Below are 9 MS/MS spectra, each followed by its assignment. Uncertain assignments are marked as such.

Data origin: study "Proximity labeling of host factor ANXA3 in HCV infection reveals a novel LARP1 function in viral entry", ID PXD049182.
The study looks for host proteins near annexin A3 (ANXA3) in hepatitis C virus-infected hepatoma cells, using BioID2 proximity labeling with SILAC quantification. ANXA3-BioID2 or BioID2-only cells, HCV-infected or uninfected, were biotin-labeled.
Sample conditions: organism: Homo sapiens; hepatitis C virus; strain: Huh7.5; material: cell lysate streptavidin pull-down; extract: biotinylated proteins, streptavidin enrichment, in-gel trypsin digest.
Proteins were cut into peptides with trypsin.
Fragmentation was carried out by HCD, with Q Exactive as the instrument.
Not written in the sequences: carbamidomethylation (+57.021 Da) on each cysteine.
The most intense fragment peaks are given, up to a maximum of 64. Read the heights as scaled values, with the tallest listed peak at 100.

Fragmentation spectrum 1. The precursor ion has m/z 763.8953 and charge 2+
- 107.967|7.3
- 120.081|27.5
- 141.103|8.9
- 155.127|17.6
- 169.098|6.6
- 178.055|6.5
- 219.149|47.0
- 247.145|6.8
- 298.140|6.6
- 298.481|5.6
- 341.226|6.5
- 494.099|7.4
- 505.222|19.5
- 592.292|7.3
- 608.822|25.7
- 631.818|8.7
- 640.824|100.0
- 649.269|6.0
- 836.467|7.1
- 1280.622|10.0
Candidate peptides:
- FVPAEM[+15.9949]GTHTVSVK[+8.0142] (80%)
- anything else (20%)
Peaks accounted for: imm F = 120.081, internal PA-CO = 141.103, y1 = 155.127, internal PA = 169.098, a2 = 219.149, b2 = 247.145, internal PAE = 298.140, y3 = 341.226, y11^2 = 592.292, y12-CH4SO^2 = 608.822, y12-H2O^2 = 631.818, y12^2 = 640.824, y8 = 836.467, y12 = 1280.622

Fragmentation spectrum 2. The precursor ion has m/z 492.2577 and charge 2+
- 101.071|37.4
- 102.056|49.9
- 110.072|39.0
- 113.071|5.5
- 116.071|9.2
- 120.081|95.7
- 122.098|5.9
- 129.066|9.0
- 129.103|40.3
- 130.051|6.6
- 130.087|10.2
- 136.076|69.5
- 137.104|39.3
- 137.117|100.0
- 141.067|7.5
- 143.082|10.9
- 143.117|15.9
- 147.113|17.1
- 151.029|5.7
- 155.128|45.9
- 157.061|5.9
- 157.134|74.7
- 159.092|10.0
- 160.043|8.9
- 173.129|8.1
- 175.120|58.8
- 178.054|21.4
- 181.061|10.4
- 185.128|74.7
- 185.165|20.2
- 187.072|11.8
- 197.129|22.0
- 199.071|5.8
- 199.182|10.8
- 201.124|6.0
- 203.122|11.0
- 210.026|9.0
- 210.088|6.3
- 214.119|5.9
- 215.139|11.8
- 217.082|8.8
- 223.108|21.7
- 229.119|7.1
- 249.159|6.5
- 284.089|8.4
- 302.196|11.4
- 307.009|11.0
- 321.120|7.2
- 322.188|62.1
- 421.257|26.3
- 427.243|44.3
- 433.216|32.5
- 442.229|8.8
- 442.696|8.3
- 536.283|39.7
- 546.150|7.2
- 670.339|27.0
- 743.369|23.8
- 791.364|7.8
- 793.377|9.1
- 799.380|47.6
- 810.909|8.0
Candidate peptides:
- ALELDQER[+10.0083] (55%)
- anything else (45%)
Peaks accounted for: imm Q = 101.071, imm E = 102.056, a2 = 157.134, b2 = 185.128, y3 = 442.229, b6 = 670.339, b7 = 799.380

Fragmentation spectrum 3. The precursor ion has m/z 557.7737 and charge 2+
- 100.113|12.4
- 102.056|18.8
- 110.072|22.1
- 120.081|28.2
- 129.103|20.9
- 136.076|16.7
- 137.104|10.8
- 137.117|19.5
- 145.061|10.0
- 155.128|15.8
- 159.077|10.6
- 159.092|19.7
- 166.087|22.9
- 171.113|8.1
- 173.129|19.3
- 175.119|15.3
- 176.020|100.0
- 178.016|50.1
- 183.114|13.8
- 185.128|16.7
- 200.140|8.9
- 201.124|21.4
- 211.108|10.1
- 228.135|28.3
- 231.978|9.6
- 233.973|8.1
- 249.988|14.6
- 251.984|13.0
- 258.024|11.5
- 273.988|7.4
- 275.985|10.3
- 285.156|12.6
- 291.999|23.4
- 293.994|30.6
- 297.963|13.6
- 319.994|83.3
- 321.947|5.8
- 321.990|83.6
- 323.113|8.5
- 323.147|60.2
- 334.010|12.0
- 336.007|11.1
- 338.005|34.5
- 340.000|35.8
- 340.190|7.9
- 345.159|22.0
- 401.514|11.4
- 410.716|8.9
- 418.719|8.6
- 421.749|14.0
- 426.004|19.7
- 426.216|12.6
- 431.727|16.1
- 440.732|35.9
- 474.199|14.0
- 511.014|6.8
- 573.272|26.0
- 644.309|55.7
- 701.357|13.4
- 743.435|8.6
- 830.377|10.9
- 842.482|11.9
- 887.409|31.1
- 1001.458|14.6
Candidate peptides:
- INGWAVECR[+10.0083] (99%)
Bond coverage: 8 of 8 | Order not fixed by the main ion series: none
Peaks accounted for: imm E = 102.056, imm W = 159.092, y1 = 185.128, a2 = 200.140, b2-NH3 = 211.108, b2 = 228.135, b3 = 285.156, y2 = 345.159, y3 = 474.199, y4 = 573.272, y5 = 644.309, y7 = 887.409, y8 = 1001.458

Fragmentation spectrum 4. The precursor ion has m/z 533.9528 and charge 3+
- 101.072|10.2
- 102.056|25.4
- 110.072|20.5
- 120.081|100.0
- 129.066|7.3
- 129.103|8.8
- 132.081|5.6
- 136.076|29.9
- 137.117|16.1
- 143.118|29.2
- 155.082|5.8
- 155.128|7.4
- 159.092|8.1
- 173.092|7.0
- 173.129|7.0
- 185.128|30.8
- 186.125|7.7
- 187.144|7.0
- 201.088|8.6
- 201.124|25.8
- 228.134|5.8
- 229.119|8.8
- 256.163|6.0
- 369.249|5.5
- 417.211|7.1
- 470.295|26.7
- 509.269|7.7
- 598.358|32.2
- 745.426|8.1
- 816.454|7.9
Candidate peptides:
- EAINVEQAFQTIAR[+10.0083] (99%)
Bond coverage: 8 of 13 | Order not fixed by the main ion series: E1-A2, I3-Q7
Peaks accounted for: imm Q = 101.072, a1 = 102.056, imm F = 120.081, a2 = 173.092, y1 = 185.128, b2 = 201.088, internal VE-CO = 201.124, internal IN = 228.134, internal VE = 229.119, y2 = 256.163, y3 = 369.249, y4 = 470.295, b5-H2O = 509.269, y5 = 598.358, y6 = 745.426, y7 = 816.454

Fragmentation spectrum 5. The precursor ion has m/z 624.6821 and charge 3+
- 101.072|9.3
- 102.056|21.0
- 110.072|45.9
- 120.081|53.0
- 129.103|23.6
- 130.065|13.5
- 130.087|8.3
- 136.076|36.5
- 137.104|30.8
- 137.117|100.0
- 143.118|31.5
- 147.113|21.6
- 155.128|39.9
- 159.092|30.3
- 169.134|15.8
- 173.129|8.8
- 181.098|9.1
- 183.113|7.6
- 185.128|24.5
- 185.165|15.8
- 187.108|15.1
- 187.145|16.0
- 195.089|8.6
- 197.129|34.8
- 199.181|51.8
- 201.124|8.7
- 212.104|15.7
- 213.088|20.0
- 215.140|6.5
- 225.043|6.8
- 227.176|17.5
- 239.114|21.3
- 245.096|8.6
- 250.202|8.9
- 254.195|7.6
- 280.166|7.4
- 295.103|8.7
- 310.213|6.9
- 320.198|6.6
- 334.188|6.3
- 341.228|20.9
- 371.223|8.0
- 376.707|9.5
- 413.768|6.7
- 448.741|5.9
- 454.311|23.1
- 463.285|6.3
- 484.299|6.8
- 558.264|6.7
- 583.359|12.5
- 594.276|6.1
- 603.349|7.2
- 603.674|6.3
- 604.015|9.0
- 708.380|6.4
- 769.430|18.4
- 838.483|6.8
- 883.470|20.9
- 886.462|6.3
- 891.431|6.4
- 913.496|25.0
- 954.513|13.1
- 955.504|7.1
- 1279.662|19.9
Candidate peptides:
- M[+15.9949]PVIK[+8.0142]PDIANWELSVK[+8.0142] (98%)
Bond coverage: 10 of 15 | Order not fixed by the main ion series: M1-P2, V3-K5, P6-I8
Peaks accounted for: imm E = 102.056, y1-H2O = 137.117, y1 = 155.128, imm W = 159.092, b2-CH4SO = 181.098, b2 = 245.096, y2 = 254.195, b3-CH4SO = 280.166, internal PVI = 310.213, y3 = 341.228, y6-NH3^2 = 376.707, y4 = 454.311, y5 = 583.359, precursor-CH4SO^3 = 603.349, y6 = 769.430, y7 = 883.470, y8 = 954.513, y11 = 1279.662

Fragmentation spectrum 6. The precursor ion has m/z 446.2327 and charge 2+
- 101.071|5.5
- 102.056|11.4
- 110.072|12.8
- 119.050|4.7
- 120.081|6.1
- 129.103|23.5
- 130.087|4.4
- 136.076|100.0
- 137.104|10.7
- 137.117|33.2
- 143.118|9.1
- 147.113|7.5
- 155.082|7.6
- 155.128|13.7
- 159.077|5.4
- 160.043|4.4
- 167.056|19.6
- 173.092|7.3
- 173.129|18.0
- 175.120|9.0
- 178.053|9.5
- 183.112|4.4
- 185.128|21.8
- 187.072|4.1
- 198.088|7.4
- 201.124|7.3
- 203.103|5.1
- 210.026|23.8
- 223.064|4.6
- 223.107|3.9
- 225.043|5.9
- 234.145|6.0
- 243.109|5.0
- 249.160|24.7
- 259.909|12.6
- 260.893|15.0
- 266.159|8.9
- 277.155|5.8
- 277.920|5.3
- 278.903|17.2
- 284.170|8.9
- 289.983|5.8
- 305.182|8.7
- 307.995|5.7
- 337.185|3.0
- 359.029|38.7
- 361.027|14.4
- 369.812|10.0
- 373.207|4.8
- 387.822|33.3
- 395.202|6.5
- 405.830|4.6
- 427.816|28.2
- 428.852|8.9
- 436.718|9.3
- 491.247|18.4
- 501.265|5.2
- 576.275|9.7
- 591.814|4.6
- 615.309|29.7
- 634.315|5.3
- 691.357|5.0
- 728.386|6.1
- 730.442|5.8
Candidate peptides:
- YLNQTSR[+10.0083] (80%)
- anything else (20%)
Peaks accounted for: imm Q = 101.071, imm Y = 136.076, y1 = 185.128, a2 = 249.160, b2 = 277.155, y3 = 373.207, y4 = 501.265, y5 = 615.309, y6 = 728.386

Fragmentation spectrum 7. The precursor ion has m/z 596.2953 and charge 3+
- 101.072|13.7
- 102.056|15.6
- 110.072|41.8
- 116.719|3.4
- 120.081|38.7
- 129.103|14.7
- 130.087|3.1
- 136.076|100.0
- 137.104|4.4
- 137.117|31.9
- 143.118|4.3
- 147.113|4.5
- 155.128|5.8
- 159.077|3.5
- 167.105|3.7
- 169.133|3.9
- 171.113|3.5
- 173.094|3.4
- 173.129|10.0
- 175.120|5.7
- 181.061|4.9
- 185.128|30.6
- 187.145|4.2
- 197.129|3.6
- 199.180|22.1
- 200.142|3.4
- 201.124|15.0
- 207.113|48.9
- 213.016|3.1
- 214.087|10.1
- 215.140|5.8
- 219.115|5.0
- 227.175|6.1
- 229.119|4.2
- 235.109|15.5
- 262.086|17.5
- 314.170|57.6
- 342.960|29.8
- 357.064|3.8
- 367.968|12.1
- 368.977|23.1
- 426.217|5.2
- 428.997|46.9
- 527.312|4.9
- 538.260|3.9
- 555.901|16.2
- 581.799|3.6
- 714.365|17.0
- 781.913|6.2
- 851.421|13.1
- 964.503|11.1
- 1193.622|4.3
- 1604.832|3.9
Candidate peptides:
- AYNM[+15.9949]VDIIHSVVDER[+10.0083] (70%)
- anything else (30%)
Peaks accounted for: imm E = 102.056, imm H = 110.072, imm Y = 136.076, y1 = 185.128, internal II-CO = 199.180, internal DI-CO = 201.124, a2 = 207.113, internal II = 227.175, internal DI = 229.119, b2 = 235.109, internal NM[+15.9949] = 262.086, y2 = 314.170, y7^2 = 426.217, y6 = 714.365, y7 = 851.421, y8 = 964.503

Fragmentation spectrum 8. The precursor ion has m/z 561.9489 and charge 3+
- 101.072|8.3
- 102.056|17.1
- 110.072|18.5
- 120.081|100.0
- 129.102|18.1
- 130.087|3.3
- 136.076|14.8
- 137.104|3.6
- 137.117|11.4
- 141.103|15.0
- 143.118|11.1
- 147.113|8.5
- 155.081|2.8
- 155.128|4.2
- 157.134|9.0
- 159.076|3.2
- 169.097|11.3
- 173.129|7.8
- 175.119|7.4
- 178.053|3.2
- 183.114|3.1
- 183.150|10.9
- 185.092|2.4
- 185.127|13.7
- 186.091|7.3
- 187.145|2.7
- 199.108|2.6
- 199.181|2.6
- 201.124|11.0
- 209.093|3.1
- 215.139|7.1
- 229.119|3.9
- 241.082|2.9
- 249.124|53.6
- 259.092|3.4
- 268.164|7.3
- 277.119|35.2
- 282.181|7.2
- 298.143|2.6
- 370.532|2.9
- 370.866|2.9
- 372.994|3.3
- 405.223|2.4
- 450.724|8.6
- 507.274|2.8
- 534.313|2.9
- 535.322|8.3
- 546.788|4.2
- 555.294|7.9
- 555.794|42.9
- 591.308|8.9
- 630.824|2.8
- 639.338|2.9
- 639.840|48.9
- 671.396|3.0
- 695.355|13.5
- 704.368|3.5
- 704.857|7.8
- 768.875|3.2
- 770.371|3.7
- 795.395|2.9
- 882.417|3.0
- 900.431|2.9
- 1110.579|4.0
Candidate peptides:
- FEEPAPLSYDSR[+10.0083]PR[+10.0083] (99%)
Bond coverage: 10 of 13 | Order not fixed by the main ion series: S8-D10, S11-R12
Peaks accounted for: imm E = 102.056, imm F = 120.081, imm Y = 136.076, internal PA-CO = 141.103, internal PA = 169.097, internal LS-CO = 173.129, internal LS-H2O = 183.114, y1 = 185.127, internal LS = 201.124, internal EE-H2O = 241.082, a2 = 249.124, internal EE = 259.092, y4^2 = 268.164, b2 = 277.119, y2 = 282.181, internal EPA = 298.143, y7^2 = 450.724, y8^2 = 507.274, y4 = 535.322, y9-H2O^2 = 546.788, y9^2 = 555.794, y10^2 = 591.308, y11-H2O^2 = 630.824, y11^2 = 639.840, y12-H2O^2 = 695.355, y12^2 = 704.368, y13^2 = 768.875, y6-H2O = 795.395, y7 = 900.431, y9 = 1110.579

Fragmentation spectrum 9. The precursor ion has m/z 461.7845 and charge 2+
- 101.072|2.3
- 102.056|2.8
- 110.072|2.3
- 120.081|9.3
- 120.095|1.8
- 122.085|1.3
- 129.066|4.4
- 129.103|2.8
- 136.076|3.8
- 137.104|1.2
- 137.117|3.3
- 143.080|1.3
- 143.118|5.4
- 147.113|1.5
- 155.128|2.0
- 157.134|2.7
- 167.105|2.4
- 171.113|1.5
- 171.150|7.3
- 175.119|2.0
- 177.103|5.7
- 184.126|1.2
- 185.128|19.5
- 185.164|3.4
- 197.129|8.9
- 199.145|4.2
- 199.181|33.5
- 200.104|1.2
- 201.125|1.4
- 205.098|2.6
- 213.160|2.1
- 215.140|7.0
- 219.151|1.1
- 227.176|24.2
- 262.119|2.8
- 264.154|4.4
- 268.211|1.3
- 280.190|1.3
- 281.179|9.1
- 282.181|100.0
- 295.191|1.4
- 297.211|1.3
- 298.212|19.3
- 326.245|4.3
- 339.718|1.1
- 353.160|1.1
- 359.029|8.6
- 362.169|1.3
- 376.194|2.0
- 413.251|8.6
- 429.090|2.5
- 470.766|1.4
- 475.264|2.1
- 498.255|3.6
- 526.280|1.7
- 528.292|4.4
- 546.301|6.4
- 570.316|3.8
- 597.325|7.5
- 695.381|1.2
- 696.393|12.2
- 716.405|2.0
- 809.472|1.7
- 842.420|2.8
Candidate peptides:
- LLVVTDPR[+10.0083] (99%)
Bond coverage: 6 of 7 | Order not fixed by the main ion series: T5-D6
Peaks accounted for: internal VV-CO = 171.150, y1 = 185.128, internal LV-CO = 185.164, internal VV = 199.145, a2 = 199.181, internal VT = 201.125, internal LV = 213.160, b2 = 227.176, y2 = 282.181, b3 = 326.245, y4 = 498.255, y5 = 597.325, y6 = 696.393, y7 = 809.472